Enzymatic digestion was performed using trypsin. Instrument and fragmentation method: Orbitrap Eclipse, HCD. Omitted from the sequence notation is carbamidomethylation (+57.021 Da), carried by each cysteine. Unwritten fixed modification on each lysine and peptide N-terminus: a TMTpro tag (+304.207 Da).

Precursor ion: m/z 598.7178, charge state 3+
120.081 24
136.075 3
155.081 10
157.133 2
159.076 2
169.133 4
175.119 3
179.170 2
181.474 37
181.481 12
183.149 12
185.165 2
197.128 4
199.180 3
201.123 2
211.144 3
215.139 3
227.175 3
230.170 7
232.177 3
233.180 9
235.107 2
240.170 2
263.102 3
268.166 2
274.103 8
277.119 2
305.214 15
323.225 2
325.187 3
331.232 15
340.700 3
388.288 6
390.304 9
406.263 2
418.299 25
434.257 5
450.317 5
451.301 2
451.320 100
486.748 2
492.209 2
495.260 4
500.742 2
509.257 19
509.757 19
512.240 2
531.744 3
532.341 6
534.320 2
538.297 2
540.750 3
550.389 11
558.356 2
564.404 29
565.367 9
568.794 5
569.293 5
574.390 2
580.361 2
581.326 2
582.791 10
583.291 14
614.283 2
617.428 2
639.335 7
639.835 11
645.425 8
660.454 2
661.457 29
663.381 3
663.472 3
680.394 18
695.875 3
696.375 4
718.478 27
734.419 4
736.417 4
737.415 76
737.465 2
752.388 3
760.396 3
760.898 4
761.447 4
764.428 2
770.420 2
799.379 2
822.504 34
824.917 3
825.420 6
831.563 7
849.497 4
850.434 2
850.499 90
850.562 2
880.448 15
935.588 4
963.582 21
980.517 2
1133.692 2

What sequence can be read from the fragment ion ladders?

Converting the precursor at m/z 598.7178 (3+) to neutral mass gives 1793.132 Da.

y ions in order from the C-terminus, measured from water plus a proton (19.018):
y1 451.320: +432.302 = K(+304.21)
y2 564.404: +113.084 = L/I
y3 661.457: +97.053 = P
y4 718.478: +57.021 = G
y5 831.563: +113.085 = L/I
Final y -> MH+: 962.58 = a gap (residues unknown)

We read the b series from the N-terminus, starting from a proton (1.007):
b1 418.299: +417.292 = L/I with the terminal +304.21
b2 565.367: +147.068 = F
b3 680.394: +115.027 = D
b4 737.415: +57.021 = G
b5 850.499: +113.084 = L/I
b6 963.582: +113.083 = L/I
b8 1133.692: +170.110 = a gap that may be A + V, or G + L/I (this step gives no order)
From the last b ion to the whole peptide (MH+ - H2O): 642.44 = a gap (residues unknown)

The peptide matched here is LFDGLILGPLK; its mass is calculated as 1793.131 Da. Telling L from I takes more than these masses.

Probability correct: 99%
Fragment assignments: [(120.081, "F immonium"), (155.081, "internal GP"), (183.149, "internal PL-CO"), (199.180, "internal LI-CO"), (211.144, "internal PL"), (227.175, "internal LI"), (235.107, "internal FD-CO"), (263.102, "internal FD"), (268.166, "internal LGP"), (305.214, "intact tag"), (331.232, "y3 2+"), (390.304, "a1"), (418.299, "b1"), (451.320, "y1"), (564.404, "y2"), (565.367, "b2"), (661.457, "y3"), (680.394, "b3"), (718.478, "y4"), (737.415, "b4"), (822.504, "a5"), (831.563, "y5"), (850.499, "b5"), (935.588, "a6"), (963.582, "b6"), (1133.692, "b8")]